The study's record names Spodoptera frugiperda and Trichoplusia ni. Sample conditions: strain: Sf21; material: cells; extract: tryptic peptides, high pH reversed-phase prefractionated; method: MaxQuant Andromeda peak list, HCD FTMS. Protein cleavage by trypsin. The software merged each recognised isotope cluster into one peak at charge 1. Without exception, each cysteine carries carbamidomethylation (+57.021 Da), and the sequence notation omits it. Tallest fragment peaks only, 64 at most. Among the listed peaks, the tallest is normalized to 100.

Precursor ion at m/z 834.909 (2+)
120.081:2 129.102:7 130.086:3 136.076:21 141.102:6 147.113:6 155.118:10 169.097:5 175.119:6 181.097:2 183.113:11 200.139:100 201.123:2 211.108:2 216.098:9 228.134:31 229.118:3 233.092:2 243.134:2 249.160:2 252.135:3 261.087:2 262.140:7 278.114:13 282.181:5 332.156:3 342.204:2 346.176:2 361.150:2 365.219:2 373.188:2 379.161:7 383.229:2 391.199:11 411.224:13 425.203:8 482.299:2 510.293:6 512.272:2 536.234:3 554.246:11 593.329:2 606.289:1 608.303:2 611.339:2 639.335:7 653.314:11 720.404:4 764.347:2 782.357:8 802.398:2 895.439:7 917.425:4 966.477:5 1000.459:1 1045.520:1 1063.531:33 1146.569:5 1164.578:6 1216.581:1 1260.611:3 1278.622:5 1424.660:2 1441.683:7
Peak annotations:
mz,ion
147.113,y1
262.140,y2
425.203,y3
554.246,y4
653.314,y5
782.357,y6
895.439,y7
966.477,y8
1063.531,y9
1164.578,y10
1278.622,y11
1441.683,y12
228.134,b2
391.199,b3
606.289,b5
129.102,y1-H2O
130.086,y1-NH3
536.234,y4-H2O
764.347,y6-H2O
1045.520,y9-H2O
1146.569,y10-H2O
1260.611,y11-H2O
1424.660,y12-NH3
211.108,b2-NH3
373.188,b3-H2O
200.139,a2
141.102,int. PA-CO
169.097,int. PA
201.123,int. EV-CO
216.098,int. NT
229.118,int. EV
243.134,int. LE
278.114,int. YN
282.181,int. PAL
342.204,int. LEV
361.150,int. YNT-H2O
379.161,int. YNT
383.229,int. TPAL
411.224,int. PALE
510.293,int. PALEV
639.335,int. PALEVE
136.076,immonium Y
Possible peptides:
  NIYNTPALEVEYDK (99%)
Formula: C75H113N17O26 | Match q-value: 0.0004